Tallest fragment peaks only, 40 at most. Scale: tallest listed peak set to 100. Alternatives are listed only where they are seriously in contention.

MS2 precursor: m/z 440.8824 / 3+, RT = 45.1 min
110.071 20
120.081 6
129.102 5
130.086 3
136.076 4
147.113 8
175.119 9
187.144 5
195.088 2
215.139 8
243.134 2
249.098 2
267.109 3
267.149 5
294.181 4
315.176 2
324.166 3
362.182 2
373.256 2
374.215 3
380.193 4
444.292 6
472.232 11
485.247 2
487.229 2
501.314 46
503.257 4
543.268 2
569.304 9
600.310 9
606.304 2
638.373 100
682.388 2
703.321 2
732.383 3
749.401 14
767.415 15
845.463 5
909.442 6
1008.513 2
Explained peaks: 175.12 [y1 +R], 374.22 [y3 +QA], 503.26 [y4 +E], 600.31 [y5 +P], 324.17 [b3 +SVH], 487.23 [b4 +Y], 485.25 [y4-H2O], 703.32 [b6-H2O], 110.07 [immonium H], 120.08 [immonium F], 136.08 [immonium Y]
Top hit: SVHYFSPEQAR 0.95
Cleavages seen: 6 of 10; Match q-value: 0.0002; Cleavage: one end was not made by the enzyme; Residues whose order the peaks leave open: S1-H3, F5-S6, Q9-A10

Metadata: enzyme=trypsin. Instrument for these spectra: Orbitrap Exploris 480.